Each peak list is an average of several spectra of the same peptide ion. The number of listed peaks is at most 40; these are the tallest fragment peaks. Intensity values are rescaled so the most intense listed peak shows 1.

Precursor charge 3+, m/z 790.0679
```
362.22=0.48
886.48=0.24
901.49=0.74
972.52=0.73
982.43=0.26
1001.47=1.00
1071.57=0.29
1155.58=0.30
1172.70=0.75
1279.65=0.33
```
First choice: SQTVHFQGN[Deamidated]PVTVANSIPQAGSK
Match probability: 0.60
Close rivals: other 0.40
Peak assignments: 362.22 -> y4 | 901.49 -> y9 | 972.52 -> y10 | 982.43 -> b9-18 | 1071.57 -> y11 | 1155.58 -> y12-17 | 1172.70 -> y12 | 1279.65 -> b12-18

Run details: The sample was prepared from Escherichia coli. Fragment ions were generated by HCD. Fragments were measured at unit resolution, so match them within 0.5 m/z.